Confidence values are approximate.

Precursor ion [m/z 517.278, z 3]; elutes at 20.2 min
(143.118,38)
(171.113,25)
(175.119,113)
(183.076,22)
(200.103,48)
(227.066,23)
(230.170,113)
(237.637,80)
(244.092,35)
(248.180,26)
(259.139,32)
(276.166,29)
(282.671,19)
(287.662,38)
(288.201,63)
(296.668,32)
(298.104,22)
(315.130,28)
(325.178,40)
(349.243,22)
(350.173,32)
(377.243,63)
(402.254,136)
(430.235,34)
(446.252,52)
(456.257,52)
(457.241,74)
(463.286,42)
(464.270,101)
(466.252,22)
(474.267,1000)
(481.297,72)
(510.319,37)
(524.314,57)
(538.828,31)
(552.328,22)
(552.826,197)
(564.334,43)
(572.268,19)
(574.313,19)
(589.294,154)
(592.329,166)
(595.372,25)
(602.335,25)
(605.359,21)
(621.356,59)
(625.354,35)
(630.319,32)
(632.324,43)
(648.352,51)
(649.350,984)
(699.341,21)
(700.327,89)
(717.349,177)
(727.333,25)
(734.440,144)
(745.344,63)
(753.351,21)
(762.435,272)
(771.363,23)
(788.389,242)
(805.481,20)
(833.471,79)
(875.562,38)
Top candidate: [TMT6plex]-FSQGLAQDPTTR (confidence 99%)
Share of listed intensity explained: 76%
Annotation:
ion	m/z
y4	474.267
b4	649.350
b5	762.435
y7	788.389
y6	717.349
b3	592.329
y5	589.294
a5	734.440
tag ion	230.170
y1	175.119
b2	464.270
y6-NH3	700.327
y4 2+	237.637
b6	833.471
y4-NH3	457.241
a4	621.356
y4-H2O	456.257
internal AQ	200.103
b4-NH3	632.324
a3	564.334
internal GL-CO	143.118
internal QD	244.092
y2-NH3	259.139
y6-H2O 2+	350.173
y2	276.166
internal AQD	315.130
internal GL	171.113
y7-NH3	771.363
a1	349.243
y6-H2O	699.341
a6	805.481
b3-H2O	574.313
y5-NH3	572.268

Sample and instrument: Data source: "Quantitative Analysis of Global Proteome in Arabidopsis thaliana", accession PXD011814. Taxonomy: Arabidopsis thaliana. The peptides result from digestion with trypsin. MS/MS on Q Exactive, fragmentation by HCD.